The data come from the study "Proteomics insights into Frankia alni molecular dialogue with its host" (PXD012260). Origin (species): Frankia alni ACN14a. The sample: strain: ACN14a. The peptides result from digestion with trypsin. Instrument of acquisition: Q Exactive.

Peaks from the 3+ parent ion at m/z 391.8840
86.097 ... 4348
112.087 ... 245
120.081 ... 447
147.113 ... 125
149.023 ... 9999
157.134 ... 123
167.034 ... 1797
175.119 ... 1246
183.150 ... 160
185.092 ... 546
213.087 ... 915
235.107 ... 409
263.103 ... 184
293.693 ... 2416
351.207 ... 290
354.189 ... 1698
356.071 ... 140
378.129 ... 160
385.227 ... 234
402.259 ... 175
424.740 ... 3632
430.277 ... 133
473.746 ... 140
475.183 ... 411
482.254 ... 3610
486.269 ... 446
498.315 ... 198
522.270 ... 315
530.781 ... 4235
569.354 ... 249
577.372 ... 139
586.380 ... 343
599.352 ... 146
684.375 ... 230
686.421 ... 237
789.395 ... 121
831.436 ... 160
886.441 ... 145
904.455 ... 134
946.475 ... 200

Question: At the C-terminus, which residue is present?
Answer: R (arginine).

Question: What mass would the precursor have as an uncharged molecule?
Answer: 1172.630 Da, i.e. (m/z − 1.00728) × 3.

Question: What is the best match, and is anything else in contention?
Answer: IPDFDALARR
How sure: 0.99

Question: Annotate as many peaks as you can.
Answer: immonium L/I 86.097, y9^2 530.781, y7^2 424.740, y8^2 482.254, y5^2 293.693, y9^3 354.189, y1 175.119, internal PD 213.087, internal PD-CO 185.092, immonium F 120.081, internal PDFD 475.183, internal DF-CO 235.107, y5 586.380, y9-NH3^2 522.270, y6^2 351.207, y5-NH3 569.354, immonium R-NH3 112.087, y3-NH3 385.227, y6-NH3 684.375, y8-NH3 946.475, y4-NH3 498.315, internal DF 263.103, y3 402.259, internal DFD 378.129, a2 183.150, y8-NH3^2 473.746